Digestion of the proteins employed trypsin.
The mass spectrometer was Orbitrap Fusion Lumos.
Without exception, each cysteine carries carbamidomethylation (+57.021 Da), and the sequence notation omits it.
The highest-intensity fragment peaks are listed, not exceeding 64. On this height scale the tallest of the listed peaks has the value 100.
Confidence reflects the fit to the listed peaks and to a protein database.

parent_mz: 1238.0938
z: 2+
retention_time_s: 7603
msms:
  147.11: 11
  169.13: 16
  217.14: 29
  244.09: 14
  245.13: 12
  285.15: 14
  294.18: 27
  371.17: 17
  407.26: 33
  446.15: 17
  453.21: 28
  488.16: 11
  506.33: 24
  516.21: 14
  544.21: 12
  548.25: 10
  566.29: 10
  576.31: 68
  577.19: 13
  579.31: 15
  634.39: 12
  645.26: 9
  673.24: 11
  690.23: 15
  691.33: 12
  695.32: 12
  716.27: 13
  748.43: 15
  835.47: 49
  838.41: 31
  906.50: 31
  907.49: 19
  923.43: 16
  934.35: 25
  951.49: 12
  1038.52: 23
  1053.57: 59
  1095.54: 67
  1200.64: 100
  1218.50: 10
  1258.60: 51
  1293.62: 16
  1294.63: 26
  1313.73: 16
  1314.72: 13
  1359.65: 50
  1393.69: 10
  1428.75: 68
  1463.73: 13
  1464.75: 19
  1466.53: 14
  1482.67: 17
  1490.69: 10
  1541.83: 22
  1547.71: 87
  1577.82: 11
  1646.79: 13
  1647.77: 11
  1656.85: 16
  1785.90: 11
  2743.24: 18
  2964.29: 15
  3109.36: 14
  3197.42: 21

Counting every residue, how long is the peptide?
The peptide is 21 residues long.

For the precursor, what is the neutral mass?
The neutral mass is 2474.173 Da, from (m/z − 1.00728) × 2.

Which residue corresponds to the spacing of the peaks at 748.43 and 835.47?
With a residue mass of 87.03, serine (S) matches the gap of 87.04.

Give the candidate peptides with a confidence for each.
1. IMSDNEEDIDIFFASNQVLFK (prob. 99%)

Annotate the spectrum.
y1 = 147.11; a2 = 217.14; b2 = 245.13; y2 = 294.18; y3 = 407.26; int. SDNE = 446.15; int. FFAS = 453.21; int. DNEE = 488.16; y4 = 506.33; b5-NH3 = 544.21; y5 = 634.39; y6 = 748.43; y7 = 835.47; y8 = 906.50; b8 = 934.35; y9 = 1053.57; y10 = 1200.64; y11 = 1313.73; y12 = 1428.75; y13 = 1541.83; y14 = 1656.85; y15 = 1785.90

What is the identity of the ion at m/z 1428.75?
The ion at m/z 1428.75 is y12, corresponding to the last 12 residues (DIFFASNQVLFK), charge 1+.

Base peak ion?
The signal at m/z 1200.64 is annotated y10: the last 10 residues (FFASNQVLFK), charge 1+.